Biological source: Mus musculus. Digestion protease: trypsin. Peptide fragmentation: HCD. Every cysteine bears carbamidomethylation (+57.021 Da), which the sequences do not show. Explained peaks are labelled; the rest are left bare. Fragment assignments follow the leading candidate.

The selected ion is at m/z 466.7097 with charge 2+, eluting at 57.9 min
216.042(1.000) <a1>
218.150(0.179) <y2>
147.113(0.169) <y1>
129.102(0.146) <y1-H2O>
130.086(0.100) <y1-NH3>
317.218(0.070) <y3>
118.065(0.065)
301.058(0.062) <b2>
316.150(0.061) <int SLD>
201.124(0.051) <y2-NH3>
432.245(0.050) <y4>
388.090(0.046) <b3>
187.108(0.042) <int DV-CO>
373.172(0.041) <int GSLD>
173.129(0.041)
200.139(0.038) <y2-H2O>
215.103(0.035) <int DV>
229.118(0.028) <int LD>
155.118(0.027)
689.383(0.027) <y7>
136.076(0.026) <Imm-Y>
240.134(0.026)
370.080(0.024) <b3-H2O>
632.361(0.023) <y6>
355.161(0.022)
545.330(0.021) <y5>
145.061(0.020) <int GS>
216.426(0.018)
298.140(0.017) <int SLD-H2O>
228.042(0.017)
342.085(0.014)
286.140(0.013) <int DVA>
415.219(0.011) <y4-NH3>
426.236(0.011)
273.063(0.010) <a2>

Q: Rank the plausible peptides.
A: Y(ph)GSLDVAK (99%)

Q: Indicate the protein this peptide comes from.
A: Ankyrin-2 (Ank2, Q8C8R3), residues 573 to 580.

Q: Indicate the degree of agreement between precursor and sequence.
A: That is an error of -0.4 ppm, since the calculated m/z is 466.7099.

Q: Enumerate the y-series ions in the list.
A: y1, y2, y3, y4, y5, y6 and y7.

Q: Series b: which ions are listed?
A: b2 and b3.